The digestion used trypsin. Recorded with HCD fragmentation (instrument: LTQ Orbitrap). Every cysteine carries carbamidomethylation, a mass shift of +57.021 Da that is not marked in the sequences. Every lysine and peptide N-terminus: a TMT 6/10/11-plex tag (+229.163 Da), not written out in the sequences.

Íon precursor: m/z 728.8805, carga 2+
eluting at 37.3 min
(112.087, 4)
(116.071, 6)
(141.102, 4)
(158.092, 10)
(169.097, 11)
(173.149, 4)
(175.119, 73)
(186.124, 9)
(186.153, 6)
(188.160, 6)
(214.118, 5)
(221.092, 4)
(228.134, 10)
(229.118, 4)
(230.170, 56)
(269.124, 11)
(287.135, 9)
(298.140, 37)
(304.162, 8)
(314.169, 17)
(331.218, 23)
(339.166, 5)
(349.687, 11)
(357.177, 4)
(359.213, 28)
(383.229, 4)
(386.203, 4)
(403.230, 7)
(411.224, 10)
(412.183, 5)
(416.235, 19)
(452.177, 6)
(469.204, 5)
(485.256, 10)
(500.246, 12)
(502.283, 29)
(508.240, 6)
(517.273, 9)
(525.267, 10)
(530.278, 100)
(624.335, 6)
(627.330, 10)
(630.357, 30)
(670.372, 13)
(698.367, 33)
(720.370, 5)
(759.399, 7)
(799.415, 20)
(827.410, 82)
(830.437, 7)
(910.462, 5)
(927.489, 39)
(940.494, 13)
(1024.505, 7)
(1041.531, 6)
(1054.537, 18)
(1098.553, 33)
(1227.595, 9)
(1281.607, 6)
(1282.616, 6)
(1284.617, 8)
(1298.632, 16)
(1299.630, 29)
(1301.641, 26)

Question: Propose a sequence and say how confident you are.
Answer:
1) EGNPAEINVER 99%

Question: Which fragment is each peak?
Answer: immonium R-NH3 (112.09), internal-PA-CO (141.10), y1-NH3 (158.09), internal-PA (169.10), y1 (175.12), internal-NV-CO (186.12), internal-NV (214.12), internal-IN (228.13), internal-VE (229.12), cleaved tag (230.17), internal-GNP (269.12), y2-NH3 (287.14), internal-PAE (298.14), y2 (304.16), internal-AEI (314.17), a1 (331.22), internal-EIN-H2O (339.17), internal-EIN (357.18), b1 (359.21), y3-NH3 (386.20), y3 (403.23), internal-PAEI (411.22), internal-NPAE (412.18), b2 (416.24), y4-NH3 (500.25), a3 (502.28), y4 (517.27), internal-PAEIN (525.27), b3 (530.28), internal-PAEINV (624.34), b4 (627.33), y5 (630.36), a5 (670.37), b5 (698.37), p-NH3++ (720.37), y6 (759.40), a6 (799.42), b6 (827.41), y7 (830.44), y8-NH3 (910.46), y8 (927.49), b7 (940.49), y9-NH3 (1024.51), y9 (1041.53), b8 (1054.54), y10 (1098.55)